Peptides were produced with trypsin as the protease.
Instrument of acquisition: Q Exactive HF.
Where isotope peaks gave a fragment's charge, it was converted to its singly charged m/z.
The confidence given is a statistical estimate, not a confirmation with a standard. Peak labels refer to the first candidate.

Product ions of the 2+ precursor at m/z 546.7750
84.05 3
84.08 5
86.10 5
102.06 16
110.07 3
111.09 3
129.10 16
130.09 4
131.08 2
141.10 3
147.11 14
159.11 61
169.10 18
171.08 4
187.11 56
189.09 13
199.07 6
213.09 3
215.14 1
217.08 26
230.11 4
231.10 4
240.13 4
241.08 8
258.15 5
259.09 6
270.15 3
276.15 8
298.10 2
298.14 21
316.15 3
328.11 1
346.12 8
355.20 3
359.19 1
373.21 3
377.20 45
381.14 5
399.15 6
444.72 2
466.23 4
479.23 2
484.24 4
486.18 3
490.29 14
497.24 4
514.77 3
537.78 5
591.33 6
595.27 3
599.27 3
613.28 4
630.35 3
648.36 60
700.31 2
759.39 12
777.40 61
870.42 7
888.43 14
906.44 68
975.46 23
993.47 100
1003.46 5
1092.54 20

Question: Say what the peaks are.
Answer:
84.05  immonium E-H2O
84.08  immonium K-NH3
86.10  immonium L/I
102.06  immonium E
129.10  y1-H2O
130.09  y1-NH3
147.11  y1
159.11  a2
169.10  b2-H2O
187.11  b2
189.09  internal SE-CO
199.07  internal SE-H2O
213.09  internal TE-H2O
215.14  internal TI
217.08  internal SE
231.10  internal TE
241.08  internal EE-H2O
258.15  y2-H2O
259.09  internal EE
276.15  y2
298.14  b3-H2O
316.15  b3
328.11  internal SEE-H2O
346.12  internal SEE
359.19  y3-H2O
373.21  internal GTIT
377.20  y3
444.72  y8-H2O^2
490.29  y4
497.24  y9^2
591.33  y5
630.35  y6-H2O
648.36  y6
759.39  y7-H2O
777.40  y7
888.43  y8-H2O
906.44  y8
975.46  y9-H2O
993.47  y9
1092.54  prec

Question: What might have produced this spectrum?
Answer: VSEEGTITEK
Estimated confidence: near certain, 99%
Competing matches: none found